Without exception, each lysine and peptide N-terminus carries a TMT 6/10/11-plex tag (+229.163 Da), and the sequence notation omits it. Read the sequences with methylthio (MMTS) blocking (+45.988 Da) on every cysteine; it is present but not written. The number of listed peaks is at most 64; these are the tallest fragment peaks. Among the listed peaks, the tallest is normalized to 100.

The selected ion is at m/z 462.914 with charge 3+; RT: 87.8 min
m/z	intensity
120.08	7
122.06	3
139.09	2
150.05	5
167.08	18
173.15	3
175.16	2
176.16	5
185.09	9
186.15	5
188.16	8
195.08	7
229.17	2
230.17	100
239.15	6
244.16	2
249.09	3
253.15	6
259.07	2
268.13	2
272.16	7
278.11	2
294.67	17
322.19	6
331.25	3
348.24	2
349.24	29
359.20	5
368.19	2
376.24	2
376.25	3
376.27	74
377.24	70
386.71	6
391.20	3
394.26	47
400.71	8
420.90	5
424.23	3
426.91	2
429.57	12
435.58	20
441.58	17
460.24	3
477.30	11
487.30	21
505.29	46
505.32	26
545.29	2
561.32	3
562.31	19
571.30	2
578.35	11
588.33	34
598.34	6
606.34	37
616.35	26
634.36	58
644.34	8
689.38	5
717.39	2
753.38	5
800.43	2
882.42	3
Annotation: 120.08 (Imm-F), 230.17 (whole tag), 244.16 (y2-H2O++), 249.09 (int. TM[Oxidation]), 349.24 (a1+), 359.20 (y4-CH4SO++), 376.27 (y1+), 377.24 (b1+), 391.20 (y4++), 441.58 (precursor-CH4SO+++), 477.30 (a2+), 487.30 (y2-H2O+), 505.29 (b2+), 505.32 (y2+), 578.35 (a3+), 588.33 (b3-H2O+), 606.34 (b3+), 616.35 (y3-H2O+), 634.36 (y3+), 689.38 (b4-CH4SO+), 717.39 (y4-CH4SO+), 753.38 (b4+), 882.42 (b5+)
Rank 1: FQTM[Oxidation]EEK [0.99]
PTMs: oxidation on M4; Molecular formula: C55[13C]8H101N11[15N]2O19S; Calculated monoisotopic mass: 1385.7266 Da; Bond coverage: 6 of 6; Precursor neutral mass: 1385.720 Da; Stretches of unproven order: none

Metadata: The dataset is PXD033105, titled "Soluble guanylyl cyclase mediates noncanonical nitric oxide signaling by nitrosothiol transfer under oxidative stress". Species listed for the study: Mus musculus and Rattus norvegicus. Peptides were produced with trypsin as the protease. Analysis was carried out on Q Exactive HF.